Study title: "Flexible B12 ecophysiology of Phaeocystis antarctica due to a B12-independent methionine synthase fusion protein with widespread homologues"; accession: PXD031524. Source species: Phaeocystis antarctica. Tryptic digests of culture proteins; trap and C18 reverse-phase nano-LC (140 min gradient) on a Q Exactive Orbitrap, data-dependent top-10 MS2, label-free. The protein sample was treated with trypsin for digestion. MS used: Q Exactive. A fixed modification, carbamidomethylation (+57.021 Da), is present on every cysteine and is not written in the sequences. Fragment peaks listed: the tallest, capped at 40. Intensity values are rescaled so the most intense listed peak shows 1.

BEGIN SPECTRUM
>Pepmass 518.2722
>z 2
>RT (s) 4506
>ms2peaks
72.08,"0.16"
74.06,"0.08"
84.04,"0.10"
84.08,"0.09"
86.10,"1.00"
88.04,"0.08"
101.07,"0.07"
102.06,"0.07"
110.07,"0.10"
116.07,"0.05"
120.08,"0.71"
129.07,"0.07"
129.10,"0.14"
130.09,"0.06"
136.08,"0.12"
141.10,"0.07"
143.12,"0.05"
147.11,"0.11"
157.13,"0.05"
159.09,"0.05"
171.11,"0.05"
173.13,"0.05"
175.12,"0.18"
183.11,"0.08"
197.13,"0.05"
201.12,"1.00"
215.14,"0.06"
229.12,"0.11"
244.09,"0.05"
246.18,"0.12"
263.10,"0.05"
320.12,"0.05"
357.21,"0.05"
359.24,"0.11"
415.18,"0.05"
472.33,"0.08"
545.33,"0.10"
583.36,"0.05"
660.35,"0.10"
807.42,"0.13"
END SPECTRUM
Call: DLFDGLEVK, probability 99%
Monoisotopic mass: 1034.5284 Da; Share of listed intensity explained: 76%; Source protein: Glutaredoxin domain-containing protein (PANT1444_LOCUS20088, A0A7S0I3C5); Position in protein: 87-95; Protein's organism: Phaeocystis antarctica; Residues whose order the peaks leave open: D1-L2, G5-E7
Ion assignments:
m/z 72.08: imm. V
m/z 84.04: imm. E-H2O
m/z 84.08: imm. K-NH3
m/z 86.10: imm. L/I
m/z 88.04: a1
m/z 102.06: imm. E
m/z 120.08: imm. F
m/z 129.10: y1-H2O
m/z 130.09: y1-NH3
m/z 143.12: internal GL-CO
m/z 147.11: y1
m/z 171.11: internal GL
m/z 201.12: a2
m/z 229.12: b2
m/z 246.18: y2
m/z 263.10: internal FD
m/z 320.12: internal FDG
m/z 357.21: y3-H2O
m/z 415.18: internal DGLE
m/z 545.33: y5
m/z 660.35: y6
m/z 807.42: y7